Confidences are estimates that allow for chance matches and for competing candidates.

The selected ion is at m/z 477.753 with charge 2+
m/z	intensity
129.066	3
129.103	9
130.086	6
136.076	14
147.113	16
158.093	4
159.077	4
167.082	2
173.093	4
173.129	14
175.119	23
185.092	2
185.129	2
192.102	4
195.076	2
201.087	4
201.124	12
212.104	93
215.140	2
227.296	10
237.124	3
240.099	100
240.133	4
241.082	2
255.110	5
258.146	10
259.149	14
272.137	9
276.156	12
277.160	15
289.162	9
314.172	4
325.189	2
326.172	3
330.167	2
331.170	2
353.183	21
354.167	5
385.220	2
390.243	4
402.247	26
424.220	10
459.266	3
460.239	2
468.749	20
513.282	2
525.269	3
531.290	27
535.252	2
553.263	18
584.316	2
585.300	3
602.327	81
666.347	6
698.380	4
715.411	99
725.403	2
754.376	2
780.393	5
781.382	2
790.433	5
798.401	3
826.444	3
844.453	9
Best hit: QE(-h2o)IAEINR
Chance of being right: 75%
Runners-up: other (25%)
Fragment ions: {"y(1)-NH3+": 158.093, "int(AE-CO)": 173.093, "y(1)+": 175.119, "int(IA)": 185.129, "int(AE)": 201.087, "a(2)+": 212.104, "b(2)+": 240.099, "y(2)-NH3+": 272.137, "y(2)+": 289.162, "int(IAE)": 314.172, "a(3)+": 325.189, "b(3)+": 353.183, "y(3)-NH3+": 385.220, "y(3)+": 402.247, "b(4)+": 424.220, "prec-H2O++": 468.749, "y(4)-H2O+": 513.282, "a(5)+": 525.269, "y(4)+": 531.290, "b(5)-H2O+": 535.252, "b(5)+": 553.263, "y(5)-H2O+": 584.316, "y(5)-NH3+": 585.300, "y(5)+": 602.327, "b(6)+": 666.347, "y(6)-NH3+": 698.380, "y(6)+": 715.411, "b(7)+": 780.393, "y(7)+": 826.444}

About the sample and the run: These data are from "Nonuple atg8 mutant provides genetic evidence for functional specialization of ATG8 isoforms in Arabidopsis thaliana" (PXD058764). Sample from Arabidopsis thaliana. Conditions of this sample: strain: Col-0; material: seedlings, 7-day-old; extract: streptavidin pull-down of biotinylated proteins, on-bead trypsin digest. Protein cleavage by trypsin. Data were collected with HCD fragmentation on Orbitrap Exploris 480.